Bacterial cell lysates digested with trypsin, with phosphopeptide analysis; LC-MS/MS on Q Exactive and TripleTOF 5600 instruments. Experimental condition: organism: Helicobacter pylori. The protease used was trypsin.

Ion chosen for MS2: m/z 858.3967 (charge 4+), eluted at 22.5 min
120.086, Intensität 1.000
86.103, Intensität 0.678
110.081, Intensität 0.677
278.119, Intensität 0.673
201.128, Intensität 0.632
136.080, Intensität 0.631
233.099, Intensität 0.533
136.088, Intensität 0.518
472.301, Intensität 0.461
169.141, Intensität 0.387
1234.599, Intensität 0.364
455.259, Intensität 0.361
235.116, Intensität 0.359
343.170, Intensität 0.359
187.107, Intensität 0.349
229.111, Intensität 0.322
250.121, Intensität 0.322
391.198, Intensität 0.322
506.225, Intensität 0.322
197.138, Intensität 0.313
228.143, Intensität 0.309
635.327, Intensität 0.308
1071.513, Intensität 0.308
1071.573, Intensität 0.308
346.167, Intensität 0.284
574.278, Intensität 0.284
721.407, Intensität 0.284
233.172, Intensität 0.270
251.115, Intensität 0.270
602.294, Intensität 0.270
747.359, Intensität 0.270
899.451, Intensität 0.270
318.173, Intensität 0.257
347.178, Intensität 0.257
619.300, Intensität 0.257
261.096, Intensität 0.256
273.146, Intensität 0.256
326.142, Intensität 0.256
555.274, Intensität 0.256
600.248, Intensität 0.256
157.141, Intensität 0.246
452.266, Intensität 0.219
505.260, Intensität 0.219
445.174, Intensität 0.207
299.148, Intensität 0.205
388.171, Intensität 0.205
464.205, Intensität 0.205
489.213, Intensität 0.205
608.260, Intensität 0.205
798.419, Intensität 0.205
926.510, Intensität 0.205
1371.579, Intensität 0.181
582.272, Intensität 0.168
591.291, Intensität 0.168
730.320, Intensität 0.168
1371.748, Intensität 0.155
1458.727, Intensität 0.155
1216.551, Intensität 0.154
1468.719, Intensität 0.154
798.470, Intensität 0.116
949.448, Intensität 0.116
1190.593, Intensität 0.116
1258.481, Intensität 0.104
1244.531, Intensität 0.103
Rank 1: YNIDIQPVFIDFNDDYSHYTATYYPSIR (confidence 90%)
Chemical formula: C160H220N36O49; Mass error: -7.4 ppm; Share of listed intensity explained: 22%; Bonds covered: 10 of 27; Neutral mass: 3429.558 Da; Residues whose order the peaks leave open: Y1-I3, P7-V8, F9-Y16, S17-H18, Y19-A21, Y24-R28
Fragment annotation:
136.09	y2-NH3++
250.12	a2
318.17	y5++
391.20	b3
455.26	y4-NH3
506.23	b4
602.29	b5-NH3
619.30	b5
730.32	b6-NH3
747.36	b6
798.42	y6
899.45	y7
1234.60	y10
1244.53	y20++
1458.73	y12